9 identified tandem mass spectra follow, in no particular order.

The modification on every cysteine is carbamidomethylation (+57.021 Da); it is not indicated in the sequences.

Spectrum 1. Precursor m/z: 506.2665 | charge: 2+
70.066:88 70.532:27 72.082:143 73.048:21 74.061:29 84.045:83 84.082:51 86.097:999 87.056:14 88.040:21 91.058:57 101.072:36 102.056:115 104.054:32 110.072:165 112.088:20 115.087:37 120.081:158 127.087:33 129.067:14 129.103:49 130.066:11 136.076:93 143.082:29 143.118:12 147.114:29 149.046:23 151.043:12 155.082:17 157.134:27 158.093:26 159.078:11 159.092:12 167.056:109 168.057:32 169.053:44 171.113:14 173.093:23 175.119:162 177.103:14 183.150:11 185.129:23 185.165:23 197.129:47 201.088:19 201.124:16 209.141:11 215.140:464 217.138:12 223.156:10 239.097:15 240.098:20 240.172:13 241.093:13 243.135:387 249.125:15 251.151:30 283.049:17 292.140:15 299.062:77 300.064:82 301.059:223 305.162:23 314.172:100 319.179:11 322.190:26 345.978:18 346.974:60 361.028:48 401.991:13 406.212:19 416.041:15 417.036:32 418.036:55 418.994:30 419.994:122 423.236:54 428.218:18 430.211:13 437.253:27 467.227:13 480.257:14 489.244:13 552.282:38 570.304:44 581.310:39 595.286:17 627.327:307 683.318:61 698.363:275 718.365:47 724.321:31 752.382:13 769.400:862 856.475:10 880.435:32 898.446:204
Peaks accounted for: 175.119: y1, 322.190: y2, 423.236: y3, 570.304: y4, 627.327: y5, 698.363: y6, 769.400: y7, 898.446: y8, 243.135: b2, 314.172: b3, 158.093: y1-NH3, 305.162: y2-NH3, 406.212: y3-NH3, 752.382: y7-NH3, 880.435: y8-H2O, 215.140: a2, 101.072: int(AG-CO), 115.087: int(AA-CO), 129.067: int(AG), 143.082: int(AA), 173.093: int(EA-CO), 201.088: int(EA), 249.125: int(FT), 74.061: Imm-T, 84.045: Imm-E-H2O, 86.097: Imm-L/I, 102.056: Imm-E, 112.088: Imm-R-NH3, 120.081: Imm-F
Peptide matches:
1. LEAAGFTFR (confidence 99%)
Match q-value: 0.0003

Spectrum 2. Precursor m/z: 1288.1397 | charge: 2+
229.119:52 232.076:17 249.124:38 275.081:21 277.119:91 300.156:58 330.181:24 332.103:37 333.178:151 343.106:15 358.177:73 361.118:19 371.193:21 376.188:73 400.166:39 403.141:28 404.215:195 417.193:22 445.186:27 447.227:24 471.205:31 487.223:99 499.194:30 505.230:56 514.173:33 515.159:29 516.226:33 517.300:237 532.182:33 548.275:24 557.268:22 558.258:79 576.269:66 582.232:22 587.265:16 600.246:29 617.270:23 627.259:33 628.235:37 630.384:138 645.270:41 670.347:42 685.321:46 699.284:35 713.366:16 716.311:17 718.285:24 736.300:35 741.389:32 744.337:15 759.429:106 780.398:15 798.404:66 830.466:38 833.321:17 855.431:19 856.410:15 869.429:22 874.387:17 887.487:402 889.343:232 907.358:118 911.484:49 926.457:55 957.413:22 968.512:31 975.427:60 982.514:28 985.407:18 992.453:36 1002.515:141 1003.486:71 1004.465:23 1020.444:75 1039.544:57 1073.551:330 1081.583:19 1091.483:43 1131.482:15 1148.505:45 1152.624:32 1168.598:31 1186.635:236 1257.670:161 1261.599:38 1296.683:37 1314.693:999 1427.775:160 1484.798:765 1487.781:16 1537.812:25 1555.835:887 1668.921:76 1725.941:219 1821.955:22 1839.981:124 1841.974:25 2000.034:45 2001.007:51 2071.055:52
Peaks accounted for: 333.178: y3, 404.215: y4, 517.300: y5, 630.384: y6, 759.429: y7, 830.466: y8, 887.487: y9, 1002.515: y10, 1073.551: y11, 1186.635: y12, 1257.670: y13, 1314.693: y14, 1427.775: y15, 1484.798: y16, 1555.835: y17, 1668.921: y18, 1725.941: y19, 1839.981: y20, 2000.034: y21, 2071.055: y22, 277.119: b2, 376.188: b3, 505.230: b4, 576.269: b5, 736.300: b6, 907.358: b8, 1020.444: b9, 1091.483: b10, 1148.505: b11, 1261.599: b12, 1296.683: y14-H2O, 911.484: y20-H2O²⁺, 358.177: b3-H2O, 487.223: b4-H2O, 558.258: b5-H2O, 718.285: b6-H2O, 833.321: b7-NH3, 1131.482: b11-NH3, 249.124: a2, 548.275: a5, 992.453: a9, 229.119: int(VE), 232.076: int(AC), 275.081: int(CN), 300.156: int(VEA), 332.103: int(CNG), 343.106: int(EAC-H2O), 361.118: int(EAC), 371.193: int(ALAD), 403.141: int(ACNG), 445.186: int(CNGI), 447.227: int(FVEA)
Peptide matches:
1. EFVEACNGIAGIGALADGAEILAGEK (confidence 99%)
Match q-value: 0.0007

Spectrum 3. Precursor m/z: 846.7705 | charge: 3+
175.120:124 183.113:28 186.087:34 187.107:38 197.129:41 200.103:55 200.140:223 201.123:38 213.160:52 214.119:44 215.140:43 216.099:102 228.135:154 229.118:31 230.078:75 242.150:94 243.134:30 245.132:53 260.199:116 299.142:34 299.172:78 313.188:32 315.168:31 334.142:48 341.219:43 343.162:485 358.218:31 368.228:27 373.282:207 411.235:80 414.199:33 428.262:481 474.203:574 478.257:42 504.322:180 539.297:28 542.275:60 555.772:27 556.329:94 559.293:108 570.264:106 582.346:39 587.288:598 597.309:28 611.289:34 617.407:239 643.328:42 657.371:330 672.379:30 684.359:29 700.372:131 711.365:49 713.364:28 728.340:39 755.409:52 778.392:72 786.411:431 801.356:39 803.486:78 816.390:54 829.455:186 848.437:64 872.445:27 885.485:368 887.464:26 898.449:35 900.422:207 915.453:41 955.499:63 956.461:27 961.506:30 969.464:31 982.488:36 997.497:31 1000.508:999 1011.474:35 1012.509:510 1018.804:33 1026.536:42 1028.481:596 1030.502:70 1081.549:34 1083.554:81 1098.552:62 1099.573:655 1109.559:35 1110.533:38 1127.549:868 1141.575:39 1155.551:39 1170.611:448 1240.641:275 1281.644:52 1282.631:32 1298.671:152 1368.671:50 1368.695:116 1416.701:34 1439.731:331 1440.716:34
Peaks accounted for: 175.120: y1, 428.262: y4, 657.371: y6, 786.411: y7, 885.485: y8, 1000.508: y9, 1099.573: y10, 1170.611: y11, 1298.671: y12, 228.135: b2, 343.162: b3, 728.340: b6, 900.422: b8, 1028.481: b9, 1127.549: b10, 1240.641: b11, 1368.695: b12, 1439.731: b13, 411.235: y4-NH3, 539.297: y5-NH3, 1281.644: y12-NH3, 1110.533: b10-NH3, 711.365: b13-H2O²⁺, 200.140: a2, 315.168: a3, 200.103: int(AQ), 201.123: int(ID-CO), 213.160: int(VL), 229.118: int(ID), 242.150: int(LQ), 299.172: int(AQV), 313.188: int(LQA), 341.219: int(QVL), 414.199: int(QAVD)
Peptide matches:
1. NIDTFHTAQVLQAVDVETQPGVR (confidence 99%)
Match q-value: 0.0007

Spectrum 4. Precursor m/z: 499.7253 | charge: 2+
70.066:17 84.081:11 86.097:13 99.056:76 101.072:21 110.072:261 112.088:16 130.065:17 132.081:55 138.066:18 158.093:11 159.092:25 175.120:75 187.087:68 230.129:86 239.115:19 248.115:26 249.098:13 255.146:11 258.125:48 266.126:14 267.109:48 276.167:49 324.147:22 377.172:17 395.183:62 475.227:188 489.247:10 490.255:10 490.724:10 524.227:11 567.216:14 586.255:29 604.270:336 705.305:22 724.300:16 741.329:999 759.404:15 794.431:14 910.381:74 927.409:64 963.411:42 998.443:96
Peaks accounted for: 175.120: y1, 475.227: y4, 604.270: y5, 741.329: y6, 927.409: y7, 258.125: b2, 395.183: b3, 524.227: b4, 158.093: y1-NH3, 586.255: y5-H2O, 724.300: y6-NH3, 910.381: y7-NH3, 377.172: b3-H2O, 230.129: a2, 490.724: prec-H2O²⁺, 998.443: prec, 239.115: int(HE-CO), 249.098: int(HE-H2O), 267.109: int(HE), 324.147: int(WH), 110.072: Imm-H, 112.088: Imm-R-NH3, 159.092: Imm-W
Peptide matches:
1. AWHEGNER (confidence 99%)
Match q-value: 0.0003

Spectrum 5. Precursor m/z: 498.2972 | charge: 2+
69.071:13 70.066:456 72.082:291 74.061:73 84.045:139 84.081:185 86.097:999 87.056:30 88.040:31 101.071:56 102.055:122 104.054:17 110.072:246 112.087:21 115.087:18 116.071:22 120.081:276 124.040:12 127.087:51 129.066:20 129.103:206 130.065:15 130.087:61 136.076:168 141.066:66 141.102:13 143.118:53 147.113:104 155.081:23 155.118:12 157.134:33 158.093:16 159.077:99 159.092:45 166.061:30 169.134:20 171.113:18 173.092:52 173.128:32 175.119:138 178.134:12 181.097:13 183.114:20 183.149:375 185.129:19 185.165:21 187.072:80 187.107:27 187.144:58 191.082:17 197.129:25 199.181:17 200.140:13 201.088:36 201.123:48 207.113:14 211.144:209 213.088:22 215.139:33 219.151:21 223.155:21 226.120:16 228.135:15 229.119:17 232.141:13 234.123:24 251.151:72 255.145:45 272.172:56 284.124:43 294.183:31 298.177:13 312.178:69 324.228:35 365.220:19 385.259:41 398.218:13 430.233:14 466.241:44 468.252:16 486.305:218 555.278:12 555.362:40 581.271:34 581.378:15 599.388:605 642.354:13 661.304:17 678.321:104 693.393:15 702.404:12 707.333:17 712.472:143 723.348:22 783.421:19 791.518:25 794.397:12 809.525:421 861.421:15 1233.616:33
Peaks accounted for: 175.119: y1, 272.172: y2, 385.259: y3, 486.305: y4, 599.388: y5, 712.472: y6, 809.525: y7, 187.072: b2, 284.124: b3, 158.093: y1-NH3, 255.145: y2-NH3, 581.378: y5-H2O, 791.518: y7-H2O, 159.077: a2, 183.149: int(PI-CO), 187.144: int(LT-CO), 197.129: int(LT-H2O), 211.144: int(PI), 215.139: int(LT), 324.228: int(PIL), 70.066: Imm-P, 74.061: Imm-T, 84.045: Imm-E-H2O, 86.097: Imm-L/I, 102.055: Imm-E, 112.087: Imm-R-NH3
Peptide matches:
1. GEPILTLPR (confidence 99%)
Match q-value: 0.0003

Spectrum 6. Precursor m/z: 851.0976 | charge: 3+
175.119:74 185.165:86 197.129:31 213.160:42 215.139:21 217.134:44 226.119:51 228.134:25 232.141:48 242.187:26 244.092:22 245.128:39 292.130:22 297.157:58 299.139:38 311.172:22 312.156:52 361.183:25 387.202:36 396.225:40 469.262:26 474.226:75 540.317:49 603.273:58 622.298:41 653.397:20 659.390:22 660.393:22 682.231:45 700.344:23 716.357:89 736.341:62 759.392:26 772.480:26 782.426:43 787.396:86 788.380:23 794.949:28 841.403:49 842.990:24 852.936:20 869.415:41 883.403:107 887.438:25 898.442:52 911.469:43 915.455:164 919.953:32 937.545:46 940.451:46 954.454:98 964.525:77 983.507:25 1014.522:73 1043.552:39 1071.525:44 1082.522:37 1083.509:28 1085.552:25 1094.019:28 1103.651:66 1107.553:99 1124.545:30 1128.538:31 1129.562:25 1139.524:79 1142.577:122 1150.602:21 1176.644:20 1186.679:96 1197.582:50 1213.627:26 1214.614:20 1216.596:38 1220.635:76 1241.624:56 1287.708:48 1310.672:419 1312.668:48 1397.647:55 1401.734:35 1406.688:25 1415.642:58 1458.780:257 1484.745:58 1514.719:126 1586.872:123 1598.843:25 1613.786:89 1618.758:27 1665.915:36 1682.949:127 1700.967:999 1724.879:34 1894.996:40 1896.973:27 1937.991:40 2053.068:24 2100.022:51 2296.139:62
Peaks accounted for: 175.119: y1, 387.202: y3, 474.226: y4, 603.273: y5, 716.357: y6, 787.396: y7, 915.455: y8, 1014.522: y9, 1085.552: y10, 1142.577: y11, 1213.627: y12, 1310.672: y13, 213.160: b2, 540.317: b5, 653.397: b6, 1071.525: b9, 1128.538: b10, 1241.624: b11, 898.442: y8-NH3, 185.165: a2, 226.119: int(PAG), 228.134: int(GAV), 297.157: int(PAGA), 396.225: int(PAGAV)
Peptide matches:
1. VIQQALEECGLPAGAVQAIESPDR (confidence 99%)
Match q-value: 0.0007

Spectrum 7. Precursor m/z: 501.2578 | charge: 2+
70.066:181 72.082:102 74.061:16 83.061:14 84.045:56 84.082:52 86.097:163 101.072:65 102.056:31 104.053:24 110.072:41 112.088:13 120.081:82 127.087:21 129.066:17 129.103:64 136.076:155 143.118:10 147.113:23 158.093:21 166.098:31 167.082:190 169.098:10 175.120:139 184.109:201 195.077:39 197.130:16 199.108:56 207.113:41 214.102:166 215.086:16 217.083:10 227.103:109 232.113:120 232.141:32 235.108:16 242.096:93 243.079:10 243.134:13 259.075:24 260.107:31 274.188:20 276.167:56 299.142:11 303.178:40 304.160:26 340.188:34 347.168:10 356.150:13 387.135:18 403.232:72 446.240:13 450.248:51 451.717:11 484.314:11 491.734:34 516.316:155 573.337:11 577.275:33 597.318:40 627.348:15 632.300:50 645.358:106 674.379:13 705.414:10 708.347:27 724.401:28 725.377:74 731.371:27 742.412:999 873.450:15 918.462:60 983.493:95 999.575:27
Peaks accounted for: 175.120: y1, 304.160: y2, 403.232: y3, 516.316: y4, 645.358: y5, 742.412: y6, 873.450: y7, 260.107: b2, 158.093: y1-NH3, 627.348: y5-H2O, 724.401: y6-H2O, 242.096: b2-H2O, 243.079: b2-NH3, 101.072: a1, 232.113: a2, 199.108: int(PE-CO), 227.103: int(PE), 243.134: int(EI), 340.188: int(PEI), 70.066: Imm-P, 72.082: Imm-V, 84.045: Imm-E-H2O, 86.097: Imm-L/I, 102.056: Imm-E, 104.053: Imm-M, 112.088: Imm-R-NH3
Peptide matches:
1. QMPEIVER (confidence 99%)
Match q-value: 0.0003

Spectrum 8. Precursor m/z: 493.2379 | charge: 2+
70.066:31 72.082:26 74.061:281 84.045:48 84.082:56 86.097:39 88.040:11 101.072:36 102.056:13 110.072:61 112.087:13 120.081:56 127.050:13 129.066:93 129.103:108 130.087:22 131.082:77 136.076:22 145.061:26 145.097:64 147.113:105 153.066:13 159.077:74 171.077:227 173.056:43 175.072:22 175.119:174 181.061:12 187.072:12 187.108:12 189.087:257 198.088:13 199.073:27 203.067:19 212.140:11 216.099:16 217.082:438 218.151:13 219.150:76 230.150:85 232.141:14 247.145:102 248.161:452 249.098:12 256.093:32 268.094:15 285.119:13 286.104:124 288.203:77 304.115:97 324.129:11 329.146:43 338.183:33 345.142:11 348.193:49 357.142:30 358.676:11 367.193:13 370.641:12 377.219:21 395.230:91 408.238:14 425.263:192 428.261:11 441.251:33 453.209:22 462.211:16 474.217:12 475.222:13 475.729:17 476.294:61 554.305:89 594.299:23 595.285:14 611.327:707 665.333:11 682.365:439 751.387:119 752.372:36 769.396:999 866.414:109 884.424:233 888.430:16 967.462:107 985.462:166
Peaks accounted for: 175.119: y1, 288.203: y2, 425.263: y3, 554.305: y4, 611.327: y5, 682.365: y6, 769.396: y7, 884.424: y8, 217.082: b2, 304.115: b3, 408.238: y3-NH3, 594.299: y5-NH3, 665.333: y6-NH3, 751.387: y7-H2O, 752.372: y7-NH3, 866.414: y8-H2O, 199.073: b2-H2O, 286.104: b3-H2O, 357.142: b4-H2O, 74.061: a1, 189.087: a2, 101.072: int(AG-CO), 129.066: int(AG), 131.082: int(SA-CO), 159.077: int(SA), 175.072: int(DS-CO), 187.072: int(GE), 198.088: int(SAG-H2O), 203.067: int(DS), 216.099: int(SAG), 324.129: int(GEH), 345.142: int(SAGE), 84.045: Imm-E-H2O, 86.097: Imm-L/I, 88.040: Imm-D, 102.056: Imm-E, 110.072: Imm-H, 112.087: Imm-R-NH3
Peptide matches:
1. TDSAGEHLR (confidence 99%)
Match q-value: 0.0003

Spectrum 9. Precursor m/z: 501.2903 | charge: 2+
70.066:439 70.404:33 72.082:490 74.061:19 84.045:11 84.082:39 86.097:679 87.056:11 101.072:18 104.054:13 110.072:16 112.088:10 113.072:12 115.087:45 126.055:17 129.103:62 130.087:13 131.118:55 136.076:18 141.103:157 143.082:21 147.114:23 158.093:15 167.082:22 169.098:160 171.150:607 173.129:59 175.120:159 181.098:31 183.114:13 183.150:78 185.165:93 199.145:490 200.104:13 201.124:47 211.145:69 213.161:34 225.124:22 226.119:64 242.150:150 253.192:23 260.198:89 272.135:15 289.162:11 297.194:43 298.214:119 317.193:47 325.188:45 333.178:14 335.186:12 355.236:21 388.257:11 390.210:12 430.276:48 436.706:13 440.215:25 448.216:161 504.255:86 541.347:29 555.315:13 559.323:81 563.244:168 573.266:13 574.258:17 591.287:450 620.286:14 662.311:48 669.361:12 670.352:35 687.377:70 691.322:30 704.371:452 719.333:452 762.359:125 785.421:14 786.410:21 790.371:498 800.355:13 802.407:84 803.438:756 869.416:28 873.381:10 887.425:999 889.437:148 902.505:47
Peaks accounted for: 175.120: y1, 289.162: y2, 390.210: y3, 504.255: y4, 591.287: y5, 704.371: y6, 803.438: y7, 902.505: y8, 199.145: b2, 298.214: b3, 158.093: y1-NH3, 272.135: y2-NH3, 574.258: y5-NH3, 786.410: y7-NH3, 171.150: a2, 173.129: int(LS-CO), 183.114: int(LS-H2O), 185.165: int(VL-CO), 201.124: int(LS), 213.161: int(VL), 72.082: Imm-V, 74.061: Imm-T, 86.097: Imm-L/I, 87.056: Imm-N, 112.088: Imm-R-NH3
Peptide matches:
1. VVVLSNTNR (confidence 99%)
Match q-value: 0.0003

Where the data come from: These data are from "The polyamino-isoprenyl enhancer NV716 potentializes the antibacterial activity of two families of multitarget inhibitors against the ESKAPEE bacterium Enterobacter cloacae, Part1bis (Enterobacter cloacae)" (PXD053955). Sampled organism(s): Enterobacter cloacae. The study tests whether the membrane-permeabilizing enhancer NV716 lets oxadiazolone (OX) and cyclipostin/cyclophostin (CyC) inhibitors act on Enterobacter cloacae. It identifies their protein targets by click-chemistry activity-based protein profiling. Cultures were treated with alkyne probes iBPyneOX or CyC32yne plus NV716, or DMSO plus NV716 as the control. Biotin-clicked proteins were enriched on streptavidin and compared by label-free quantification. Cells treated overnight with probe plus NV716 were bead-lysed, clicked to desthiobiotin-PEG3-azide and enriched on streptavidin. Proteins ran briefly into a NuPAGE gel and were trypsin digested. LC-MS/MS ran on a Q Exactive Plus with HCD, label-free quantification. Protease used: trypsin. The spectra were recorded on Q Exactive Plus. The software merged each recognised isotope cluster into one peak at charge 1.